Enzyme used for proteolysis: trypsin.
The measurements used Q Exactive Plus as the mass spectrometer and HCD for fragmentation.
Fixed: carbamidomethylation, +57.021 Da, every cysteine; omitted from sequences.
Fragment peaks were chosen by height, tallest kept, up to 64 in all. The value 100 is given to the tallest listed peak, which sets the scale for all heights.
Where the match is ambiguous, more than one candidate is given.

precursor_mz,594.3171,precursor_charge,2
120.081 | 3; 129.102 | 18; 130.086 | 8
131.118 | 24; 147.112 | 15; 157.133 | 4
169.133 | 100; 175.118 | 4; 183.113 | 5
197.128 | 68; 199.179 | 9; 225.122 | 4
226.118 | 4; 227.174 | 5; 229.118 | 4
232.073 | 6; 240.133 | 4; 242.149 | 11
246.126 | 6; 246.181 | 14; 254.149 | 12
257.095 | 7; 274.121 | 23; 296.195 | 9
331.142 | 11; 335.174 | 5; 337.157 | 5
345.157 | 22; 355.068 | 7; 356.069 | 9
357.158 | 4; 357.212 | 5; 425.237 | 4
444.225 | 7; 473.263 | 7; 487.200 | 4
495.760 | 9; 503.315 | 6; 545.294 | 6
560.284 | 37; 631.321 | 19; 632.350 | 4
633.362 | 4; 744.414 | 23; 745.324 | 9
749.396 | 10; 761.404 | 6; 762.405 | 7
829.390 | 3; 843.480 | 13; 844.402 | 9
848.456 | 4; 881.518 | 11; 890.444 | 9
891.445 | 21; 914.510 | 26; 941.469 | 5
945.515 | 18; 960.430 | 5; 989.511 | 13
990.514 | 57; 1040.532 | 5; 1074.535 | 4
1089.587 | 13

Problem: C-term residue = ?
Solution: K (lysine).

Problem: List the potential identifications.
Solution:
1. ICAVIAPQMGK (confidence 0.99)

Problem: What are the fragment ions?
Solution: 560.284 = y5, 914.510 = y9, 274.121 = b2, 345.157 = b3, 631.321 = y6, 129.102 = y1-H2O, 147.112 = y1, 843.480 = y8, 331.142 = internal-CAV, 130.086 = y1-NH3, 444.225 = b4, 246.126 = a2, 335.174 = y3, 1074.535 = y10, 357.158 = internal-PQM

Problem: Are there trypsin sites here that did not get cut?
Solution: Zero.

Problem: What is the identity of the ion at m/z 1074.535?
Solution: The peak at m/z 1074.535 belongs to y10, i.e. the last 10 residues (CAVIAPQMGK), charge 1+.

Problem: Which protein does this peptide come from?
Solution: 4-hydroxy-tetrahydrodipicolinate reductase (AXG93_4368s2150, A0A176VZX6), residues 199 to 209; the same sequence is also encoded elsewhere (other genes: 1).